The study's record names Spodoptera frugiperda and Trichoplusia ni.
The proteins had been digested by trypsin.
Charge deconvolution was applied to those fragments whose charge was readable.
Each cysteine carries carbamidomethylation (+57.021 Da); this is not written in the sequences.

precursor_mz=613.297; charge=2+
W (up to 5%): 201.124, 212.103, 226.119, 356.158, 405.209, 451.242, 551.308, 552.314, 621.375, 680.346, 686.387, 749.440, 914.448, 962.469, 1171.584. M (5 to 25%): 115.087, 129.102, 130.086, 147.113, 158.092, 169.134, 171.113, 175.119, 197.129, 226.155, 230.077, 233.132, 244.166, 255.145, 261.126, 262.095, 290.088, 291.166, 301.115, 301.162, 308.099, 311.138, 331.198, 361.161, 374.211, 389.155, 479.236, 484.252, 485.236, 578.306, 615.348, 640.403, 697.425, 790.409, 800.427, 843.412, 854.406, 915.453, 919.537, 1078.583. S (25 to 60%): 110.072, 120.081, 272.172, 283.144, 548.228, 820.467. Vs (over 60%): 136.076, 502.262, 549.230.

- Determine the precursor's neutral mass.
  1224.579 Da, i.e. (m/z − 1.00728) × 2.

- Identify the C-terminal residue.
  K, lysine.

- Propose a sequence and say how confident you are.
  * YFDNALPNGSK	very strong, 99%

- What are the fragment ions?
  147.113: y1; 291.166: y3; 405.209: y4; 502.262: y5; 615.348: y6; 686.387: y7; 800.427: y8; 915.453: y9; 311.138: b2; 129.102: y1-H2O; 130.086: y1-NH3; 484.252: y5-H2O; 485.236: y5-NH3; 283.144: a2; 301.115: internal-DNA; 356.158: internal-PNGS; 120.081: F immonium; 136.076: Y immonium

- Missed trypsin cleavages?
  No missed sites.

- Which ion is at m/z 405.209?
  You are looking at y4 at m/z 405.209, which corresponds to the last 4 residues (NGSK), charge 1+.